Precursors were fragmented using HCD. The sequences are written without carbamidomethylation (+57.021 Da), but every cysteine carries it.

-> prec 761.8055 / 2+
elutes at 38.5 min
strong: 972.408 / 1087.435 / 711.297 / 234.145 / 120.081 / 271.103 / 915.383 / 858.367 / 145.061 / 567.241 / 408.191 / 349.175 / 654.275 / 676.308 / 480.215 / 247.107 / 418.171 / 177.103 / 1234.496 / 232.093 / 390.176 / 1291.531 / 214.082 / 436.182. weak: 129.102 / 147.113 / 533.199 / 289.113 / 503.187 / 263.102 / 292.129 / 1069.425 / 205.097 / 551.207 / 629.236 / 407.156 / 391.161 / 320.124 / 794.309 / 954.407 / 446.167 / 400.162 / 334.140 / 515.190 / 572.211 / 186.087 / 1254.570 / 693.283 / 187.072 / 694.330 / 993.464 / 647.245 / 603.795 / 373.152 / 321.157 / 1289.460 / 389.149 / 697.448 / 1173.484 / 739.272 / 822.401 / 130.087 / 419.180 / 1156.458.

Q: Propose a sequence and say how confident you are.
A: SGSGFN(+0.98)GGFGSSMDSK, 0.99

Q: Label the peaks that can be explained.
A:
ion	m/z
immonium F	120.081
y1-H2O	129.102
y1-NH3	130.087
b2	145.061
y1	147.113
int. GF-CO	177.103
int. GF	205.097
b3-H2O	214.082
b3	232.093
y2	234.145
int. FN(+0.98)	263.102
b4-H2O	271.103
b4	289.113
int. SGF	292.129
int. GFN(+0.98)	320.124
y3	349.175
int. SGFN(+0.98)	407.156
a5	408.191
b5-H2O	418.171
b5	436.182
y4	480.215
b6-H2O	533.199
b6	551.207
y5	567.241
b8-H2O	647.245
y6	654.275
y7-H2O	693.283
y7	711.297
b9-H2O	794.309
y8	858.367
y9	915.383
y10-H2O	954.407
y10	972.408
y11-H2O	1069.425
y11	1087.435
y12	1234.496
b14	1289.460
y13	1291.531

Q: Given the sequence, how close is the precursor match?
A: Theory gives m/z 761.8094; the error is then -5.1 ppm.

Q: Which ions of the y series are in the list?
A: y1, y2, y3, y4, y5, y6, y7, y8, y9, y10, y11, y12 and y13.

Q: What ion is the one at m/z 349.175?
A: Assignment for m/z 349.175: y3, i.e. the last 3 residues (DSK), charge 1+.

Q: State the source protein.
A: TAR DNA-binding protein 43 (TARDBP, Q13148), residues 393 to 408.